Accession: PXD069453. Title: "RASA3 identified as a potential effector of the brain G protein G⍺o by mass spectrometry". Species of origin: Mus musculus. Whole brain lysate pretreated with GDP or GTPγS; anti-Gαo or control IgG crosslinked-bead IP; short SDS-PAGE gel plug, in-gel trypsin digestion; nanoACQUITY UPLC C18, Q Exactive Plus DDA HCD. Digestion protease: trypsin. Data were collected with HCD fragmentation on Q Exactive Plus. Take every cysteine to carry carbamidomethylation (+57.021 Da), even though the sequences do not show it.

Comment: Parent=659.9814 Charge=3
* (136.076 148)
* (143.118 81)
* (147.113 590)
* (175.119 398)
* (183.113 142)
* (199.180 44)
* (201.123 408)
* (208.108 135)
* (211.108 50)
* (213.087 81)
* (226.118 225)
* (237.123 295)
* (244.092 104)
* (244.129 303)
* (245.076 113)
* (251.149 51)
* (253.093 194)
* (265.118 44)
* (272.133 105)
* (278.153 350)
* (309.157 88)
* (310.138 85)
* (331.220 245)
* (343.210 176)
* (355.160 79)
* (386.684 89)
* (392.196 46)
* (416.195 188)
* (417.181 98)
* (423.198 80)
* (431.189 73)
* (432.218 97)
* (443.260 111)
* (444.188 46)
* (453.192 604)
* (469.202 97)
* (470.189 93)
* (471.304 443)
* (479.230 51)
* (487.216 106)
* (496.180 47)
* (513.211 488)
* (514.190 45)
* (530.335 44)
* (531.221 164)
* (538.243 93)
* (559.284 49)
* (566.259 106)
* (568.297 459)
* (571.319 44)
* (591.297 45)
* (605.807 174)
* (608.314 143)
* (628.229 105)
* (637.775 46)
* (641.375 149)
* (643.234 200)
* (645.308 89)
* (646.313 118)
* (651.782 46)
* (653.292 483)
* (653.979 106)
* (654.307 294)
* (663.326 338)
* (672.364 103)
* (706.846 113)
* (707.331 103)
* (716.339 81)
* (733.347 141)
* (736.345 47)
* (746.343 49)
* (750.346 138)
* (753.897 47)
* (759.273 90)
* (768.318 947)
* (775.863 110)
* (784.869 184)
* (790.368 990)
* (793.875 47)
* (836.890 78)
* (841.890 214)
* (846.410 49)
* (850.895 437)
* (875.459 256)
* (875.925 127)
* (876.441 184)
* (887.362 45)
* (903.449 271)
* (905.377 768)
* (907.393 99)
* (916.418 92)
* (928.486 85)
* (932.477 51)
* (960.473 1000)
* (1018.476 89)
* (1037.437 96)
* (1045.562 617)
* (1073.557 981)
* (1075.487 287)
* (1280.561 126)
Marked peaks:
y1	147.113
LS-H2O internal	183.113
LS internal	201.123
LH internal	251.149
HD internal	253.093
b2	272.133
y2	278.153
b8-H2O^2	386.684
y3	392.196
GLHD internal	423.198
y8-H2O^2	444.188
y8^2	453.192
y4	479.230
y10^2	538.243
b5	559.284
y5	566.259
b12^2	605.807
b6	646.313
y6	653.292
p-H2O^3	653.979
p-NH3^3	654.307
b13^2	663.326
b14^2	706.846
b7	733.347
y7	768.318
b16-H2O^2	784.869
b8	790.368
b16^2	793.875
b17-H2O^2	841.890
b17^2	850.895
a9	875.459
y8-H2O	887.362
b9	903.449
y8	905.377
b18^2	916.418
a10	932.477
b10	960.473
a11	1045.562
b11	1073.557
y10	1075.487
Best hit: RDLSSSSGLGLHDSSSNMK
Confidence: 99%
Mods: none; Formula: C78H132N26O32S; Theoretical neutral mass: 1976.9222 Da; Share of listed intensity explained: 60%; Cleavages seen: 15 of 18; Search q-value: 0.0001; Protein's organism: Mus musculus; Observed mass: 1976.922 Da